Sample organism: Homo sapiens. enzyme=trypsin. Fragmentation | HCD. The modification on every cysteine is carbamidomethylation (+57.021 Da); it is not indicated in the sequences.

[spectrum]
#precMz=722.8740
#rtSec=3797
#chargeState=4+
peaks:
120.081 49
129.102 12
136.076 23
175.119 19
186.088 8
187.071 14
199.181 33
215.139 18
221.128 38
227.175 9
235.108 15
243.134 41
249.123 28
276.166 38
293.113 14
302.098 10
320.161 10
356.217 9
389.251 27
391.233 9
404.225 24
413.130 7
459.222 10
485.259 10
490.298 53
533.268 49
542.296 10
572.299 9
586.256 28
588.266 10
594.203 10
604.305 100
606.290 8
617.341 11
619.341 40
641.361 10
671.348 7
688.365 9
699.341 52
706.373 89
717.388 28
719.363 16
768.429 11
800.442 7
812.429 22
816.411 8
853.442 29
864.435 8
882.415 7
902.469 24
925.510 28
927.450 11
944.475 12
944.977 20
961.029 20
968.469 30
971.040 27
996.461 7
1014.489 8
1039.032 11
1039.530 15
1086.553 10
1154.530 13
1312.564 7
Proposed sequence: RDAENLIDSFQEIVKEVGQLAETQR
Certainty: almost certain
Mods: none
Calculated mass: 2887.4676 Da
Error: -0.2 ppm
Explained intensity: 37%
Cleavages seen: 13 of 24
Source protein: Progonadoliberin-1 (GNRH1, P01148)
Location: 36-60
Organism: Homo sapiens
Neutral mass: 2887.467 Da
Annotated peaks:
120.081 → imm(F)
175.119 → y1
404.225 → y3
533.268 → y4
586.256 → b5
604.305 → y5
671.348 → a6
699.341 → b6
717.388 → y6
800.442 → y14^2
812.429 → b7
902.469 → y8
927.450 → b8
944.475 → b16^2
944.977 → b16^2 M+1
1014.489 → b9
1039.032 → y18^2
1039.530 → y18^2 M+1
1086.553 → b19^2